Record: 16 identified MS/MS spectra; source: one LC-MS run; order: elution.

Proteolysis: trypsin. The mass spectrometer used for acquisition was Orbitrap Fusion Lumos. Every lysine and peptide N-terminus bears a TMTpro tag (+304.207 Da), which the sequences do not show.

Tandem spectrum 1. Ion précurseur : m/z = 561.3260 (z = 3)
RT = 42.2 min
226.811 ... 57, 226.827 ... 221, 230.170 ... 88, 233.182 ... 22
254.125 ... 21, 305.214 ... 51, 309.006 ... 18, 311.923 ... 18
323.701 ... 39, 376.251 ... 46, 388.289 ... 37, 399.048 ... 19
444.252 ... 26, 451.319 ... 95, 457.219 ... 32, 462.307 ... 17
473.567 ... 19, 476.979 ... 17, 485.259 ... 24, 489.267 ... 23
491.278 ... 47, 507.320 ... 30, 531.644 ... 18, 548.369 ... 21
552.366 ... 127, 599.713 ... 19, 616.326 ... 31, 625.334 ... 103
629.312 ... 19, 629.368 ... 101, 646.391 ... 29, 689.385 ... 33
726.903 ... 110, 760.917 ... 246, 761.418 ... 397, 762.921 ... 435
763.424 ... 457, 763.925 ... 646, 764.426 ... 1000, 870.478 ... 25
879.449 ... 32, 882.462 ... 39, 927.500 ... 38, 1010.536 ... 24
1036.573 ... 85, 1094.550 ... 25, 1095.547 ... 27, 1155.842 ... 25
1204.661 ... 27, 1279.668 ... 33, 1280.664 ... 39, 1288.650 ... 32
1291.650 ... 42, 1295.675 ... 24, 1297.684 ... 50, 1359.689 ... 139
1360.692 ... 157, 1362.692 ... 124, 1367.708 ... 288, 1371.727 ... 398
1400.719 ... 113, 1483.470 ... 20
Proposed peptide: ANRPGSGWTK
Confidence: 90%
Cleavages seen: 5 of 9 | Order not shown by the fragments: N2-R3, P4-S6, G7-W8
Assigned peaks: 552.37: y2 | 629.37: b3-NH3 | 451.32: y1 | 1036.57: y7 | 305.21: intact tag | 376.25: b1 | 323.70: b3++ | 927.50: b7-NH3 | 616.33: b9++ | 646.39: b3 | 444.25: b6++ | 870.48: b6-NH3

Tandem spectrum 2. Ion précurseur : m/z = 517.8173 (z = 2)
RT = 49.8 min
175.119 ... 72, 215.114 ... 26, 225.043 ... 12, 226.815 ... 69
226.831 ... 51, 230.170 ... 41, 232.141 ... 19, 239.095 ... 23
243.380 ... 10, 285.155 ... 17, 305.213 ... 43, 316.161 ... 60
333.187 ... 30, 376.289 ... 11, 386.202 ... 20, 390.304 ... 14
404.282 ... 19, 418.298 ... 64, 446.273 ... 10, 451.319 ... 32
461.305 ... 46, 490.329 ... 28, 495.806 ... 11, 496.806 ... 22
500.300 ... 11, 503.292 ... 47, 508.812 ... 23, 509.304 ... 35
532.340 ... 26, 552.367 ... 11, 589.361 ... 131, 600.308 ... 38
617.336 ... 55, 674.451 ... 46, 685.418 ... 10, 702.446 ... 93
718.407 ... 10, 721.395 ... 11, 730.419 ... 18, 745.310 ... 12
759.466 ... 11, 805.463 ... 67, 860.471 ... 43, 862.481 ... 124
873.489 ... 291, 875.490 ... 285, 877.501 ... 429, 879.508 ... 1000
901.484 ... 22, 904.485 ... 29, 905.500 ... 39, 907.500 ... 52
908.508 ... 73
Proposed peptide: LNGLTGR
Confidence: 99%
Cleavages seen: 6 of 6 | Order not shown by the fragments: none
Assigned peaks: 589.36: b3 | 702.45: b4 | 175.12: y1 | 418.30: b1 | 316.16: y3-NH3 | 617.34: y6 | 503.29: y5 | 674.45: a4 | 305.21: intact tag | 600.31: y6-NH3 | 509.30: prec-NH3++ | 333.19: y3 | 215.11: y2-NH3 | 532.34: b2 | 508.81: prec-H2O++ | 232.14: y2 | 390.30: a1 | 446.27: y4 | 685.42: b4-NH3

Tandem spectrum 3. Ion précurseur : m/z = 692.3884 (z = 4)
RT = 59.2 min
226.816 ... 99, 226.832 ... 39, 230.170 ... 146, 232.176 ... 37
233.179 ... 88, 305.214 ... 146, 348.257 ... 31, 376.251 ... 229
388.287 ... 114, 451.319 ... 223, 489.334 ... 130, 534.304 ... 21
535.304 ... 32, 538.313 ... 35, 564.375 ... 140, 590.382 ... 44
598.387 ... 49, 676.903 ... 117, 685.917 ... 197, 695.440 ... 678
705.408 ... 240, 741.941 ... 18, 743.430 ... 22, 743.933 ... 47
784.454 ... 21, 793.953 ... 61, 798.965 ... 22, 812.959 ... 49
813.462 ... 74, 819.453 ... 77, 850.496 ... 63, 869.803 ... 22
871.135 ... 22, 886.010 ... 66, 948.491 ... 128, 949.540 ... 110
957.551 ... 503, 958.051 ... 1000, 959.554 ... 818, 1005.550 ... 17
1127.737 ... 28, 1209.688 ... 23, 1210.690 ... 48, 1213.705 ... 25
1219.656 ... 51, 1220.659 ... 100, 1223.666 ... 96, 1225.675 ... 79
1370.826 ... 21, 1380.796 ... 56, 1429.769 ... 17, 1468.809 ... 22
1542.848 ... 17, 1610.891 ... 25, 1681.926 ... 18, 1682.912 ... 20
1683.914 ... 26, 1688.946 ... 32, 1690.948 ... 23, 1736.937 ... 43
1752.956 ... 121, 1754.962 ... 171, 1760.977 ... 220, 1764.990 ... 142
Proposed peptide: ATSTSGDTLFQKHEGFK
Confidence: 90%
Cleavages seen: 4 of 16 | Order not shown by the fragments: T2-H13, E14-G15
Assigned peaks: 376.25: b1 | 451.32: y1 | 305.21: intact tag | 598.39: y2 | 348.26: a1 | 784.45: y4
Probably mixed in: ALTDNEKPFK, charge 3, m/z 692.42; its peaks: 489.33: b2 | 590.38: b3 | 695.44: y3 | 705.41: b4 | 819.45: b5 | 948.49: b6 | 1127.74: y4 | 1370.83: y6 | 1380.80: b7

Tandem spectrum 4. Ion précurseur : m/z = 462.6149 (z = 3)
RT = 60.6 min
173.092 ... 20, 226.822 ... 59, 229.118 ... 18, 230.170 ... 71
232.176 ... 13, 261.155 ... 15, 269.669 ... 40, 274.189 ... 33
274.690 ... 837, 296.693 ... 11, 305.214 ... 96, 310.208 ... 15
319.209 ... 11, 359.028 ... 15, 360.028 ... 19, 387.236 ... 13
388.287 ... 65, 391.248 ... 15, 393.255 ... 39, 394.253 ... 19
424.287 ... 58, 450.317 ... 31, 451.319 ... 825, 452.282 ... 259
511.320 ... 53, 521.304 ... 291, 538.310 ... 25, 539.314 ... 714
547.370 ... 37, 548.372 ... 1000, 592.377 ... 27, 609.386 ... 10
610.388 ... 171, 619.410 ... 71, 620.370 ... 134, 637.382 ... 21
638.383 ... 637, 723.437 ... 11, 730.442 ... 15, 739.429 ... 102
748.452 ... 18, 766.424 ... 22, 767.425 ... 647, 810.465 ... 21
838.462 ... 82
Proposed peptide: FSVEAPK
Confidence: 99%
Cleavages seen: 6 of 6 | Order not shown by the fragments: none
Assigned peaks: 548.37: y2 | 274.69: y2++ | 451.32: y1 | 539.31: b2 | 767.43: b4 | 638.38: b3 | 521.30: b2-H2O | 452.28: b1 | 610.39: a3 | 620.37: b3-H2O | 739.43: a4 | 305.21: intact tag | 838.46: b5 | 619.41: y3 | 424.29: a1 | 511.32: a2 | 810.47: a5 | 748.45: y4 | 229.12: int VE | 310.21: y3++ | 730.44: y4-H2O

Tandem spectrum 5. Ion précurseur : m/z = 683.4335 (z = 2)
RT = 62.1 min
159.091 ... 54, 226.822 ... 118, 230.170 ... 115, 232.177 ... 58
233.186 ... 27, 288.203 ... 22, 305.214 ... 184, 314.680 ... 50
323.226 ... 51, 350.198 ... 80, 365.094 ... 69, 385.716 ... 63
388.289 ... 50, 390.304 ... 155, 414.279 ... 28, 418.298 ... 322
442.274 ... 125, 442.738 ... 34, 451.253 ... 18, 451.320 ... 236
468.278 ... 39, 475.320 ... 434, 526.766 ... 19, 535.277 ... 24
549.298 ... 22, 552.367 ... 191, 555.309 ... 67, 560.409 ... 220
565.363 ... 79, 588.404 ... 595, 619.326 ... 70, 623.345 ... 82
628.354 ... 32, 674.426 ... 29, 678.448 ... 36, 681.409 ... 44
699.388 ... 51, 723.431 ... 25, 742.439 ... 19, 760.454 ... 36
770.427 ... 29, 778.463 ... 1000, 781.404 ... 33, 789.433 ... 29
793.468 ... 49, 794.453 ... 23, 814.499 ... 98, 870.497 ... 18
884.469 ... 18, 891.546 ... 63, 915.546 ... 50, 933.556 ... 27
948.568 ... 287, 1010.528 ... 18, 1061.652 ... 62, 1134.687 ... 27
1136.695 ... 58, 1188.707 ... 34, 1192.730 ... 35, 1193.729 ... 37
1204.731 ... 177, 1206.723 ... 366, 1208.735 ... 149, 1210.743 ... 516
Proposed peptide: IGLPETK
Confidence: 99%
Cleavages seen: 6 of 6 | Order not shown by the fragments: none
Assigned peaks: 778.46: y4 | 588.40: b3 | 475.32: b2 | 418.30: b1 | 948.57: y6 | 451.32: y1 | 560.41: a3 | 552.37: y2 | 305.21: intact tag | 390.30: a1 | 814.50: b5 | 891.55: y5 | 915.55: b6 | 681.41: y3 | 760.45: y4-H2O | 674.43: prec-H2O++
Probably mixed in: HWAANQGWDLNK, charge 3, m/z 683.37; its peaks: 565.36: y2 | 628.35: b2 | 678.45: y3 | 699.39: b3 | 770.43: b4 | 793.47: y4 | 884.47: b5

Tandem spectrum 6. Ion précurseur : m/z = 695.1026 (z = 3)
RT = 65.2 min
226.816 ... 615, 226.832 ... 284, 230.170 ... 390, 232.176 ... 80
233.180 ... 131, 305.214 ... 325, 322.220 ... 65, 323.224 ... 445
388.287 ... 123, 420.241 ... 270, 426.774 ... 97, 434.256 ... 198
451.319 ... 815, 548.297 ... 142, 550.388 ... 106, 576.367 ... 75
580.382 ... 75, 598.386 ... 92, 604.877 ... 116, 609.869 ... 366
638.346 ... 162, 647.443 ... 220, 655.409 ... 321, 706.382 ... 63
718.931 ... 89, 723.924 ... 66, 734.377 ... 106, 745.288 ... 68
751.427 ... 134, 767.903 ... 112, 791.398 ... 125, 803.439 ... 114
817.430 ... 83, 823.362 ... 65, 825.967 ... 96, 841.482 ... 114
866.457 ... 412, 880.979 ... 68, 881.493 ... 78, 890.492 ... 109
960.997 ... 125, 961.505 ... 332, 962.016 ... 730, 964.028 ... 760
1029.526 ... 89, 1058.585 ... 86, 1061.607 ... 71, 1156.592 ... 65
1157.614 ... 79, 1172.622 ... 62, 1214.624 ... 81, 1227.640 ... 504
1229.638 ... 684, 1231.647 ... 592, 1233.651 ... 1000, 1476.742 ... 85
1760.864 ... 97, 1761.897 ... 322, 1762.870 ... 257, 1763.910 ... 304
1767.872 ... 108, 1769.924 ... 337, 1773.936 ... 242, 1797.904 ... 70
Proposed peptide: KDISVGIDPVK
Confidence: 90%
Cleavages seen: 6 of 10 | Order not shown by the fragments: K1-D2, I3-V5, I7-D8
Assigned peaks: 451.32: y1 | 305.21: intact tag | 647.44: y3 | 604.88: b6++ | 550.39: y2 | 426.77: b2++ | 718.93: b8++ | 576.37: b5++

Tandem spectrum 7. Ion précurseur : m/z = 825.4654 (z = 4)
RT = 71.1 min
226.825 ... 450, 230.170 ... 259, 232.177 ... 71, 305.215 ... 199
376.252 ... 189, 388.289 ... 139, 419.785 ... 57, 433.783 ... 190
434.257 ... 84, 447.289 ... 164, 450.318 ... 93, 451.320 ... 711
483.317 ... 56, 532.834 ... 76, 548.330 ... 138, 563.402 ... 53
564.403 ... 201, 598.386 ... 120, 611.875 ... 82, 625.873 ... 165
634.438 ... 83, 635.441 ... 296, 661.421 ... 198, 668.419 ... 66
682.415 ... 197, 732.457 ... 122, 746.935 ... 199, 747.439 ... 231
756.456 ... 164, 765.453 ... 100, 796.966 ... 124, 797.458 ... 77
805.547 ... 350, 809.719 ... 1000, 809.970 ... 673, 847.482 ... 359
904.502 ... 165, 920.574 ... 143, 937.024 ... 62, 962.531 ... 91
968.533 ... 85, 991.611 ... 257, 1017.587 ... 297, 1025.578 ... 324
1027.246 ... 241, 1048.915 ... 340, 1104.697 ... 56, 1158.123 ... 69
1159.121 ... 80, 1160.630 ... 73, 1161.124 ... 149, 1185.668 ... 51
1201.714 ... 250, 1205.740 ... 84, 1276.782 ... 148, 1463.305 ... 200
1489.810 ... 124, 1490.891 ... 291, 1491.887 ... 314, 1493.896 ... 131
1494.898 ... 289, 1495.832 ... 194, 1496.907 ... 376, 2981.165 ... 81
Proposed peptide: EKPTWLEVDAGKM(ox)EGTFK
Confidence: 99%
Cleavages seen: 9 of 17 | Order not shown by the fragments: P3-T4, V8-E14, G15-T16
Assigned peaks: 451.32: y1 | 747.44: b7++ 13C | 305.22: intact tag | 746.94: b7++ | 682.42: b6++ | 433.78: b2++ | 625.87: b5++ | 756.46: y4 | 598.39: y2 | 968.53: y6-CH4SO | 434.26: b1 | 532.83: b4++

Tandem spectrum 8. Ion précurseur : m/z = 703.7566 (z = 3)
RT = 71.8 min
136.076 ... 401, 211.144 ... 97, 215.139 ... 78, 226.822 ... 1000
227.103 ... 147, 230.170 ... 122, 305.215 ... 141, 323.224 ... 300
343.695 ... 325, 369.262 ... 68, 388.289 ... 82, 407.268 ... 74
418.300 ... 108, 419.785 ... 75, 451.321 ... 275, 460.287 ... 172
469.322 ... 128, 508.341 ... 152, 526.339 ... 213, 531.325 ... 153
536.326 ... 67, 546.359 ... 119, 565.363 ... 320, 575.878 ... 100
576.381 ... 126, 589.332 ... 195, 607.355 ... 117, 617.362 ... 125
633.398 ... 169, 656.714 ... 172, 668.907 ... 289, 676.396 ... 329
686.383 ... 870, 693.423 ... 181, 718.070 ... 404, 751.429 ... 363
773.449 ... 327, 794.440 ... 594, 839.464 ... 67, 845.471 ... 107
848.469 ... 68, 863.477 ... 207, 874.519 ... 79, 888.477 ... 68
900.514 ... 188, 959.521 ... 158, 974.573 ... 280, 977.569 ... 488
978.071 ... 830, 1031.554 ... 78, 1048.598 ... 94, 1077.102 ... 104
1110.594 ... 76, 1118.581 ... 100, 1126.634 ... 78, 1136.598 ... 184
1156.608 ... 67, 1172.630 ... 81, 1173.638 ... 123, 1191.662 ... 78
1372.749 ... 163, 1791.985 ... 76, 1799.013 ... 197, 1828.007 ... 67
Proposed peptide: KTVNVADIESVVAR
Confidence: 90%
Cleavages seen: 8 of 13 | Order not shown by the fragments: I8-E9, S10-R14
Assigned peaks: 773.45: y7 | 668.91: b7++ | 526.34: b4++ | 1372.75: y13 | 959.52: y9 | 531.33: y5 | 305.22: intact tag | 469.32: b3++ | 576.38: b5++ 13C | 575.88: b5++ | 1172.63: y11 | 874.52: b11-NH3++ | 419.79: b2++ | 888.48: y8 | 369.26: b1++
Probably mixed in: IQTESWSPLAQGGK, charge 3, m/z 704.06; its peaks: 451.32: y1 | 508.34: y2 | 546.36: b2 | 565.36: y3 | 693.42: y4 | 863.48: b5 | 1136.60: b7

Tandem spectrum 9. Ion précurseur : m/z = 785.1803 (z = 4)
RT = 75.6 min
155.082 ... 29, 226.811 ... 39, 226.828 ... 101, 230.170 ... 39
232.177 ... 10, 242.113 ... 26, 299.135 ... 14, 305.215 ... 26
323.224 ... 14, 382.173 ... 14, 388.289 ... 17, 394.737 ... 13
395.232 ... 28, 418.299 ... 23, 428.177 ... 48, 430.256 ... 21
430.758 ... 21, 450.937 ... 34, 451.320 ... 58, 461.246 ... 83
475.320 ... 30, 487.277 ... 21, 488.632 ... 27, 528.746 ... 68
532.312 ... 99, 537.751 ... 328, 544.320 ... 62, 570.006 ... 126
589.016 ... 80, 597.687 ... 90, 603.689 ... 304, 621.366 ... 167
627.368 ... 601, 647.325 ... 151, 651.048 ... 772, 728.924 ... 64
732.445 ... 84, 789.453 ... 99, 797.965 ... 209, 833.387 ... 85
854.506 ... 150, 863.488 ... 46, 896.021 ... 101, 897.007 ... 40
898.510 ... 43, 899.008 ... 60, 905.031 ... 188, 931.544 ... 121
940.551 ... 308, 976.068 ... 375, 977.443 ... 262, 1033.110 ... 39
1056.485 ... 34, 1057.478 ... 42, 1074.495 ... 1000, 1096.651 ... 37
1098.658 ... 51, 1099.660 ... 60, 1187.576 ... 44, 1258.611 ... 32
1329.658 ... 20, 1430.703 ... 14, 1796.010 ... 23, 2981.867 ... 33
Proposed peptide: RVNDKELMITAALPGSGEWGTQR
Confidence: 99%
Cleavages seen: 13 of 22 | Order not shown by the fragments: R1-D4, K5-E6, G15-S16, G17-E18, G20-R23
Assigned peaks: 1074.50: y10 | 651.05: b12+++ | 627.37: b11+++ | 976.07: b12++ | 537.75: y10++ | 940.55: b11++ | 603.69: b10+++ | 977.44: y9 | 797.97: b8++ | 905.03: b10++ | 647.33: y5 | 854.51: b9++ | 570.01: b9+++ | 931.54: b11-H2O++ | 896.02: b10-H2O++ | 532.31: b8+++ | 789.45: b4 | 833.39: y7 | 732.45: b7++ | 461.25: y4 | 528.75: y10-H2O++ | 428.18: int PGSGE | 1187.58: y11 | 1057.48: y10-NH3 | 1056.49: y10-H2O | 450.94: b6+++ | 1258.61: y12 | 155.08: int PG | 395.23: b4++ | 488.63: b7+++ | 242.11: int PGS | 305.22: intact tag | 1329.66: y13 | 299.14: int PGSG | 1430.70: y14

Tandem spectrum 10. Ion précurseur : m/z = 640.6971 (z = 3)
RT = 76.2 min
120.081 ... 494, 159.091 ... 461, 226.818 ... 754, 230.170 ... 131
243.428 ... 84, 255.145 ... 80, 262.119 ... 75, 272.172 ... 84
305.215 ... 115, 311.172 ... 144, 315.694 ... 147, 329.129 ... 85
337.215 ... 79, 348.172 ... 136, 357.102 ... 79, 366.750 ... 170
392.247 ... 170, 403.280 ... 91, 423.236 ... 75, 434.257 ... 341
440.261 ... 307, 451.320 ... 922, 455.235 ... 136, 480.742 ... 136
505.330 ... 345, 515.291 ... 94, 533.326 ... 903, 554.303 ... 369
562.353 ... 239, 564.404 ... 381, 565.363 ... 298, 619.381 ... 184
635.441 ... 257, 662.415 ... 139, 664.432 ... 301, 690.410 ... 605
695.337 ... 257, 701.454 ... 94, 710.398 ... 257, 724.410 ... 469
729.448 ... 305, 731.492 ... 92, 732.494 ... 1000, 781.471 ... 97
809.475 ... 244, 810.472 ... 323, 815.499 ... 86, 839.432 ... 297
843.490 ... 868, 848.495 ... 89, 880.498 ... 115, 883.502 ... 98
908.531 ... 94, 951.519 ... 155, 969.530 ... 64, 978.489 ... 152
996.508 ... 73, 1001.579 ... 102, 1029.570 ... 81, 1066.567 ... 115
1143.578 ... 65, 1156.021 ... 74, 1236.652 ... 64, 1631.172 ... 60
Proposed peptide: M(ox)QDLTSFIVNK
Confidence: 99%
Cleavages seen: 6 of 10 | Order not shown by the fragments: M1-D3, L4-S6
Assigned peaks: 451.32: y1 | 120.08: Imm-F | 664.43: y3 | 565.36: y2 | 695.34: b3 | 978.49: b6-H2O | 305.22: intact tag | 996.51: b6 | 1143.58: b7

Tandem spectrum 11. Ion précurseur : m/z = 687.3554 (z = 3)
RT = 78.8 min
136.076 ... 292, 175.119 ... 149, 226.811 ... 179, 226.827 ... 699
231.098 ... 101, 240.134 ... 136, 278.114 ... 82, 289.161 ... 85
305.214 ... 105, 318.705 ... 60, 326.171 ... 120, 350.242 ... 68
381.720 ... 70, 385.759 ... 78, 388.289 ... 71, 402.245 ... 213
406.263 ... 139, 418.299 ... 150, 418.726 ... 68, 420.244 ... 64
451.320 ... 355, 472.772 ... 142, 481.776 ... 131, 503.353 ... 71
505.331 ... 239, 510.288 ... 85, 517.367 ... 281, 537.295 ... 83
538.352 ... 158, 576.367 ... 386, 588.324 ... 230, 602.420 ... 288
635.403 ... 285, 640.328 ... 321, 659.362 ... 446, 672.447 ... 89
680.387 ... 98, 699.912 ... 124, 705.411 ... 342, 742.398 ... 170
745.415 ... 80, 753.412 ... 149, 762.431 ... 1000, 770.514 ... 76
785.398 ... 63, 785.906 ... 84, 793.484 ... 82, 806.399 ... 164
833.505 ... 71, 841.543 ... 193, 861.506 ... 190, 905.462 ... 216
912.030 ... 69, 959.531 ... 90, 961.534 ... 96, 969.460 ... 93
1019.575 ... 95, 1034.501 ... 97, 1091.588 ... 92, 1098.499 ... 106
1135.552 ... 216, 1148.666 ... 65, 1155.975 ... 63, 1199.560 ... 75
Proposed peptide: TVAEGVTEYM(ox)AWLNR
Confidence: 99%
Cleavages seen: 14 of 14 | Order not shown by the fragments: none
Assigned peaks: 762.43: b5 | 659.36: y5 | 576.37: b3 | 705.41: b4 | 136.08: Imm-Y | 505.33: b2 | 588.32: y4 | 905.46: y7-CH4SO | 1135.55: y9-CH4SO | 402.25: y3 | 861.51: b6 | 742.40: y6-CH4SO | 806.40: y6 | 175.12: y1 | 406.26: b1 | 1098.50: y8 | 305.21: intact tag | 1034.50: y8-CH4SO | 969.46: y7 | 1091.59: b8 | 289.16: y2 | 1199.56: y9 | 833.51: a6

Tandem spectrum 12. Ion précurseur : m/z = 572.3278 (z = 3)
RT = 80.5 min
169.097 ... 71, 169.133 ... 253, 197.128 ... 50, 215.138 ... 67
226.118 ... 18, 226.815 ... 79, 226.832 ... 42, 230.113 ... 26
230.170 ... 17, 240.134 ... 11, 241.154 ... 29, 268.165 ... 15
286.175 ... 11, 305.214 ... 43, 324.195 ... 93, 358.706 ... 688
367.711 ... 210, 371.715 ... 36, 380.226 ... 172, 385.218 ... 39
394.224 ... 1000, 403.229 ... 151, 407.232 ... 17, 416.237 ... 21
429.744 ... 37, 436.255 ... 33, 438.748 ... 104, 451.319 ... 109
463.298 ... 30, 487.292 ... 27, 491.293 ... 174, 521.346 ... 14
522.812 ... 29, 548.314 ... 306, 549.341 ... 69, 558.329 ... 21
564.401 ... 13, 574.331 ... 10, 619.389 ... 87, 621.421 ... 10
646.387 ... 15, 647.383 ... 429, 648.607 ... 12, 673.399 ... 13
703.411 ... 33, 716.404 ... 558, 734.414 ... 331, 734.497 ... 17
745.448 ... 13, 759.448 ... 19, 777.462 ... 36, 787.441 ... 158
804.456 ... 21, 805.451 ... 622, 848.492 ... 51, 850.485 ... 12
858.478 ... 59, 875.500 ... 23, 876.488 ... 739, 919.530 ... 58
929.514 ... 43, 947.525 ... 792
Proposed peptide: MIPGFEDGIK
Confidence: 90%
Cleavages seen: 8 of 9 | Order not shown by the fragments: E6-D7
Assigned peaks: 451.32: y1 | 549.34: b2 | 305.21: intact tag | 703.41: b4 | 436.26: b1 | 646.39: b3 | 521.35: a2 | 564.40: y2 | 850.49: b5 | 621.42: y3

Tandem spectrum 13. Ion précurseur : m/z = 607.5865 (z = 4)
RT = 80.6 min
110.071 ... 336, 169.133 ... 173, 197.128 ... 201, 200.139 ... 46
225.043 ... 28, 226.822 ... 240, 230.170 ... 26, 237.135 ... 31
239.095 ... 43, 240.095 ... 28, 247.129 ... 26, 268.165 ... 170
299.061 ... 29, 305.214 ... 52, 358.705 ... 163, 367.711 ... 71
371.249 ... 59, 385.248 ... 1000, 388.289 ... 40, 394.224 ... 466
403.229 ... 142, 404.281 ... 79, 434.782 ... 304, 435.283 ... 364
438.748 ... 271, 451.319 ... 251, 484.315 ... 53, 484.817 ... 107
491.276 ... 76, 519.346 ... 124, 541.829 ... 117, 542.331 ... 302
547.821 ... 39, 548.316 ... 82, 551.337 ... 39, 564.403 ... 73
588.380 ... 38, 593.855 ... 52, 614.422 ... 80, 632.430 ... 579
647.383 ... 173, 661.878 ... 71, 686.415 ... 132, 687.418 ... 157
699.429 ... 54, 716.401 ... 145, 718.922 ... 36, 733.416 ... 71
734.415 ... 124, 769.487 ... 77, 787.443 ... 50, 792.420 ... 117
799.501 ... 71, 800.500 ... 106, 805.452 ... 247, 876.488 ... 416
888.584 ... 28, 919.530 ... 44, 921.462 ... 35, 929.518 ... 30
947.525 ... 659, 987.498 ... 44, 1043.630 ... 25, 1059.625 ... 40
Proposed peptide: VSWDEALDLIHQQHK
Confidence: 90%
Cleavages seen: 8 of 14 | Order not shown by the fragments: S2-D4, A6-L7, D8-L9, H11-Q13
Assigned peaks: 110.07: Imm-H | 451.32: y1 | 792.42: b4 | 404.28: b1 | 491.28: y5++ | 661.88: y8++ | 305.21: intact tag | 547.82: y6++ | 588.38: y2 | 921.46: b5

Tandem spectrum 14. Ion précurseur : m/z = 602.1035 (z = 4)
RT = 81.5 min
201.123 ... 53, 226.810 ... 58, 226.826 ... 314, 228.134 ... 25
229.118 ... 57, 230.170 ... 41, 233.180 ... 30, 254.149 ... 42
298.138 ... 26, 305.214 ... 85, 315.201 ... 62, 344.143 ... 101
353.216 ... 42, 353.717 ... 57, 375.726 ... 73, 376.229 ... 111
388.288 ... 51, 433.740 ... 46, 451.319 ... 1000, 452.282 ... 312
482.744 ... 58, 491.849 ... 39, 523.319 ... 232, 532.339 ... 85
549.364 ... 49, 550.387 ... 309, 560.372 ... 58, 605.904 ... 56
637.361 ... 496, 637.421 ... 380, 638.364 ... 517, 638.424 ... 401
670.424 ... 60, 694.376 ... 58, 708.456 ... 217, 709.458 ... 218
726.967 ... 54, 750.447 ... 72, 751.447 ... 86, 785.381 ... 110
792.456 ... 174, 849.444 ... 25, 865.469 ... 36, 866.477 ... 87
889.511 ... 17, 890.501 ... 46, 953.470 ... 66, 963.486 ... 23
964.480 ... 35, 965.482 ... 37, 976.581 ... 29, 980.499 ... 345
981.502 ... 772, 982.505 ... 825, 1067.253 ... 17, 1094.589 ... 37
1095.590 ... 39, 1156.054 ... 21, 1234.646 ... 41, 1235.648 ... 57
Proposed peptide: MDSFPAIEIDKVK
Confidence: 99%
Cleavages seen: 8 of 12 | Order not shown by the fragments: M1-F4, P5-A6
Assigned peaks: 451.32: y1 | 550.39: y2 | 785.38: b4 | 305.21: intact tag | 953.47: b6 | 670.42: y6++ | 605.90: y5++ | 726.97: y7++ | 549.36: y4++ | 491.85: y3++
Probably mixed in: FANLDDLASVK, charge 3, m/z 601.02; its peaks: 523.32: b2 | 637.36: b3 | 637.42: y3 | 708.46: y4 | 750.45: b4 | 865.47: b5 | 980.50: b6

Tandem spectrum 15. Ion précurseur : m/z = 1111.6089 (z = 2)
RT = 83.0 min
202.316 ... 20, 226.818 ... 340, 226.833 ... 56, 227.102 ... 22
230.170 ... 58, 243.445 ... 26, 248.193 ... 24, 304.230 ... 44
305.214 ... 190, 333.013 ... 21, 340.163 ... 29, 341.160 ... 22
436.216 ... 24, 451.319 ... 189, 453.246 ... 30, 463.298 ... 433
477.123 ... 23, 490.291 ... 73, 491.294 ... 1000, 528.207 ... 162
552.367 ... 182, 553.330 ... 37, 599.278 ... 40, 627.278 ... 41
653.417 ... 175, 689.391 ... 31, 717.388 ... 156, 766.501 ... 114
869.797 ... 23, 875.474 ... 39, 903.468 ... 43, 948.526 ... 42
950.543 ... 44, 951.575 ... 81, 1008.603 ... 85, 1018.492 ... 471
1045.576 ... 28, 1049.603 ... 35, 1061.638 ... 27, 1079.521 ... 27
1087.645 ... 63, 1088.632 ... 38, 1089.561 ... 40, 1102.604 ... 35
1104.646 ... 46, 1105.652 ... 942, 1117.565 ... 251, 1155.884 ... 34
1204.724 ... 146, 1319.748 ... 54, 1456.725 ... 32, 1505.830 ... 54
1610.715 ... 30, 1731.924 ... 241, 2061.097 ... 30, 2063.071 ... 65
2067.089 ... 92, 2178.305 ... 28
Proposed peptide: WPEWDVPGGQLTTK
Confidence: 99%
Cleavages seen: 11 of 13 | Order not shown by the fragments: P2-E3, G9-Q10
Assigned peaks: 491.29: b1 | 1105.65: y8 | 1018.49: b5 | 463.30: a1 | 1117.57: b6 | 1731.92: y13 | 305.21: intact tag | 451.32: y1 | 552.37: y2 | 653.42: y3 | 528.21: int PEWD | 717.39: b3 | 1204.72: y9 | 766.50: y4 | 1008.60: y7 | 951.58: y6 | 1087.65: y8-H2O | 1505.83: y11 | 1319.75: y10 | 903.47: b4 | 627.28: int PEWDV | 875.47: a4 | 1088.63: y8-NH3 | 553.33: y8++ | 1102.60: prec-H2O++ | 1456.73: b10 | 689.39: a3 | 453.25: int PGGQL | 340.16: int PGGQ | 227.10: int PE

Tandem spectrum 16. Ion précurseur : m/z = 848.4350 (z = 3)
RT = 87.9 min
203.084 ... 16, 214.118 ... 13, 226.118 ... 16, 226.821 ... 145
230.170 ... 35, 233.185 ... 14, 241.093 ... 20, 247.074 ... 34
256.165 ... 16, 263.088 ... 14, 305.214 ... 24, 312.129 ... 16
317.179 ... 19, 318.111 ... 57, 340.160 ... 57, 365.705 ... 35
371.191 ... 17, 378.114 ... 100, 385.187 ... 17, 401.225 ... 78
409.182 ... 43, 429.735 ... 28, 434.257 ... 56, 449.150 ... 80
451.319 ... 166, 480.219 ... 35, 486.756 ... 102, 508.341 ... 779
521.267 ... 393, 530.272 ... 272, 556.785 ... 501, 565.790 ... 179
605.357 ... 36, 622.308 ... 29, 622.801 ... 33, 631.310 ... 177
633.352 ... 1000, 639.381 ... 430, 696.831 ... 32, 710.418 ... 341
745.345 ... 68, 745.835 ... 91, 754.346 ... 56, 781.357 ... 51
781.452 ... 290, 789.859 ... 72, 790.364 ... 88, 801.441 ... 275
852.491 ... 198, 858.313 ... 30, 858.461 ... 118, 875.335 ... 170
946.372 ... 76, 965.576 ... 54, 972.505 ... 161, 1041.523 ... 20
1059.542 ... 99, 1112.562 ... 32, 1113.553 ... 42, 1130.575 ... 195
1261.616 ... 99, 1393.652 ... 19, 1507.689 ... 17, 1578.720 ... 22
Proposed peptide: EAQPAGNSAMMDALAAAMGK
Confidence: 99%
Cleavages seen: 16 of 19 | Order not shown by the fragments: A2-Q3, P4-A5, M11-D12
Assigned peaks: 633.35: b3 | 508.34: y2 | 639.38: y3 | 710.42: y4 | 781.45: y5 | 801.44: b5 | 852.49: y6 | 1130.58: b9 | 451.32: y1 | 972.51: b7 | 858.46: b6 | 378.11: int MMD | 1059.54: b8 | 1261.62: b10 | 449.15: int AMMD | 318.11: int MDA | 340.16: int PAGN | 434.26: b1 | 965.58: y7 | 1113.55: b9-NH3 | 605.36: a3 | 247.07: int MD | 1112.56: b9-H2O | 305.21: intact tag | 1578.72: b13 | 1041.52: b8-H2O | 1507.69: b12 | 371.19: int DALA | 256.17: int ALA | 203.08: int AM | 226.12: int QP | 263.09: int MM | 214.12: int AAA